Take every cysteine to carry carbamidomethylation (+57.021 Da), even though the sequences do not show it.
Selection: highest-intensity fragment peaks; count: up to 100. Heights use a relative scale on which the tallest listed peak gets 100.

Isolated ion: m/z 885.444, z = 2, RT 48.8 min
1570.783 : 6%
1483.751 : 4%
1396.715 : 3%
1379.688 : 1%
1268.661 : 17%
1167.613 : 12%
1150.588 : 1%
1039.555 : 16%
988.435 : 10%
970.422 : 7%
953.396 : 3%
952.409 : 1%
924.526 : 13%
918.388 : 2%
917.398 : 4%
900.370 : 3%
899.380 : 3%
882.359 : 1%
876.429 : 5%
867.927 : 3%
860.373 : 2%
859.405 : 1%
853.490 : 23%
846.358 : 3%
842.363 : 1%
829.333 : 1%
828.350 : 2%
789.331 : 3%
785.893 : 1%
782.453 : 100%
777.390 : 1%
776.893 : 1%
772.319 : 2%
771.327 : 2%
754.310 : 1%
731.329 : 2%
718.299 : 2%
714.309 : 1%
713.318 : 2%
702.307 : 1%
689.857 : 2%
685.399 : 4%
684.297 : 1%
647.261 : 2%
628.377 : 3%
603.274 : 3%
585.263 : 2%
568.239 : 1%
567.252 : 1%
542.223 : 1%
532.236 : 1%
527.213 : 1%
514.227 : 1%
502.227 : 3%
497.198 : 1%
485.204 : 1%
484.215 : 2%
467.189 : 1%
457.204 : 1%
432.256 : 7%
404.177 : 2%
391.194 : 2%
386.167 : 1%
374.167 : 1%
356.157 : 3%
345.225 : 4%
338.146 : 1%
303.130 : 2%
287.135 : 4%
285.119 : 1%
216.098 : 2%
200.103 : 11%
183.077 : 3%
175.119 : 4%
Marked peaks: 175.119 = y(1), 345.225 = y(3), 432.256 = y(4), 628.377 = y(6), 685.399 = y(7), 782.453 = y(8), 853.490 = y(9), 924.526 = y(10), 1039.555 = y(11), 1167.613 = y(12), 1268.661 = y(13), 1396.715 = y(14), 1483.751 = y(15), 1570.783 = y(16), 785.893 = y(16)++, 200.103 = b(2), 287.135 = b(3), 374.167 = b(4), 502.227 = b(5), 603.274 = b(6), 731.329 = b(7), 846.358 = b(8), 917.398 = b(9), 988.435 = b(10), 1150.588 = y(12)-NH3, 1379.688 = y(14)-NH3, 689.857 = y(14)-H2O++, 776.893 = y(16)-H2O++, 183.077 = b(2)-NH3, 356.157 = b(4)-H2O, 484.215 = b(5)-H2O, 485.204 = b(5)-NH3, 585.263 = b(6)-H2O, 713.318 = b(7)-H2O, 714.309 = b(7)-NH3, 828.350 = b(8)-H2O, 829.333 = b(8)-NH3, 899.380 = b(9)-H2O, 900.370 = b(9)-NH3, 970.422 = b(10)-H2O, 216.098 = int(QS), 285.119 = int(QSS-H2O), 303.130 = int(QSS), 386.167 = int(QDAA), 404.177 = int(SSQT), 777.390 = y(16)-H2O++ 13C
Peptide candidates: {"AQSSQTQDAAPGPVSGLR": "99%"}
PTMs: none | Molecular formula: C72H120N24O28 | Intensity explained: 87% | Bonds covered: 14 of 17 | Protein: Fibronectin type-III domain-containing protein (WBGene00107389, A0A8R1UDF7) | Residues: 1155-1172 | Protein's organism: Pristionchus pacificus | Neutral mass: 1768.873 Da | Order not shown by the fragments: A1-Q2, P13-V14, G16-L17

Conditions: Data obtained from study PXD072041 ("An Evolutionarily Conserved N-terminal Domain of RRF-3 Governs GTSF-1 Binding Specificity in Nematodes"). The study's record names Caenorhabditis briggsae and Pristionchus pacificus. Sample conditions: material: whole animals (gravid adults); genotype: wild type; treatment: IgG control (rabbit IgG); time: adult; extract: immunoprecipitation. Cleaved with trypsin. The spectra come from Q Exactive Plus, and fragmentation was by HCD.